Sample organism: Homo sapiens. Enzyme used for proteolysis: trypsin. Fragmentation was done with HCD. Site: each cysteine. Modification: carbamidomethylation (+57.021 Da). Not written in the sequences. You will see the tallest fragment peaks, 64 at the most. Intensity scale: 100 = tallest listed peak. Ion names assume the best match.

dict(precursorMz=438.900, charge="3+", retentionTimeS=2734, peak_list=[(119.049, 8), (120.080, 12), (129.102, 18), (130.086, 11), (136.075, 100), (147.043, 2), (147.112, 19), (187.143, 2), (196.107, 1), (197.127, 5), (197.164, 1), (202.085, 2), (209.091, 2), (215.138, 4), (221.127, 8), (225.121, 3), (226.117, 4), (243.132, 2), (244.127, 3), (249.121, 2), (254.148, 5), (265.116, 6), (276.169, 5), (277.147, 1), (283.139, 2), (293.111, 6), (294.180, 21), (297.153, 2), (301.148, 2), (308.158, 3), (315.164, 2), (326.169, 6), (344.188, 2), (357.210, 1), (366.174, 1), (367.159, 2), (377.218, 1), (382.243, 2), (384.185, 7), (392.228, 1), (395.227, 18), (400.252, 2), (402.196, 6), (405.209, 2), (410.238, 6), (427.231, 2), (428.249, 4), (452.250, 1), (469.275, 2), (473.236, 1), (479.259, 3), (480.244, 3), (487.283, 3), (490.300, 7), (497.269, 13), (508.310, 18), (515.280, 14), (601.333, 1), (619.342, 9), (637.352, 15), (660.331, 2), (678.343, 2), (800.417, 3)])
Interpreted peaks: 147.11 = y1; 294.18 = y2; 395.23 = y3; 508.31 = y4; 637.35 = y5; 800.42 = y6; 244.13 = b2; 301.15 = b3; 402.20 = b4; 515.28 = b5; 678.34 = b6; 129.10 = y1-H2O; 130.09 = y1-NH3; 276.17 = y2-H2O; 377.22 = y3-H2O; 490.30 = y4-H2O; 619.34 = y5-H2O; 226.12 = b2-H2O; 283.14 = b3-H2O; 384.19 = b4-H2O; 497.27 = b5-H2O; 660.33 = b6-H2O; 487.28 = a5; 187.14 = internal-TL-CO; 197.13 = internal-TL-H2O; 215.14 = internal-TL; 221.13 = internal-TF-CO; 225.12 = internal-EL-H2O; 243.13 = internal-EL; 249.12 = internal-TF; 265.12 = internal-YE-CO; 293.11 = internal-YE; 400.25 = internal-KGTL; 120.08 = Imm-F; 136.08 = Imm-Y
Leading candidate: DKGTLYELTFK (99%)
Formula: C61H95N13O19; Calculated monoisotopic mass: 1313.6867 Da; Explained intensity: 83%; Cleavages seen: 9 of 10; Source protein: Chondroitin sulfate N-acetylgalactosaminyltransferase 1 (CSGALNACT1, Q8TDX6); Position in protein: 219-229; Protein's organism: Homo sapiens; Stretches of unproven order: D1-K2